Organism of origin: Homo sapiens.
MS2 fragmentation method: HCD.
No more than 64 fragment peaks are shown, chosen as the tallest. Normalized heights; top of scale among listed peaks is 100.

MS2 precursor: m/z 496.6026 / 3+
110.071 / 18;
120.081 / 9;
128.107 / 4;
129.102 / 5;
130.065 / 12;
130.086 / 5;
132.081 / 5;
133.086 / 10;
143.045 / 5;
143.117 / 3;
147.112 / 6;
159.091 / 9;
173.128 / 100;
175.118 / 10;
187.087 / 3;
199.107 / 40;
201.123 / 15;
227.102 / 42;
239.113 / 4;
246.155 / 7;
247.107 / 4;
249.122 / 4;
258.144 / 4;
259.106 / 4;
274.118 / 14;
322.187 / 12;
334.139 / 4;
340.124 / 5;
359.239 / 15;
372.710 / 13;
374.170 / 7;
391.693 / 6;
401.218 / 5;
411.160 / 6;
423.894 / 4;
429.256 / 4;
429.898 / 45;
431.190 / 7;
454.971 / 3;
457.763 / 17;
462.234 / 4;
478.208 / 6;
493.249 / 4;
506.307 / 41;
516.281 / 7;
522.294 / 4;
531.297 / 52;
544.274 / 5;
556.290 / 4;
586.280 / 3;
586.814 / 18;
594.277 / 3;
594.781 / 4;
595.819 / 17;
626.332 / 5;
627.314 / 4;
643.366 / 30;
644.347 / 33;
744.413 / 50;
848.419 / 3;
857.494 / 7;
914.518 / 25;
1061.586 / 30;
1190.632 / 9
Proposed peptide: SLPEFGITHFIAR
Assignment confidence: 99%
Alternatives: none close
Molecular formula: C70H106N18O18 | Share of listed intensity explained: 80% | Protein match: Fermitin family homolog 2 (FERMT2, Q96AC1) | Species: Homo sapiens
Peak labels: 175.118: y1, 246.155: y2, 359.239: y3, 506.307: y4, 643.366: y5, 322.187: y5++, 744.413: y6, 372.710: y6++, 857.494: y7, 429.256: y7++, 914.518: y8, 457.763: y8++, 1061.586: y9, 531.297: y9++, 1190.632: y10, 595.819: y10++, 644.347: y11++, 429.898: y11+++, 201.123: b2, 522.294: y9-H2O++, 586.814: y10-H2O++, 173.128: a2, 199.107: int. PE-CO, 227.102: int. PE, 239.113: int. TH, 334.139: int. EFG, 374.170: int. PEF, 431.190: int. PEFG, 544.274: int. PEFGI, 110.071: imm H, 120.081: imm F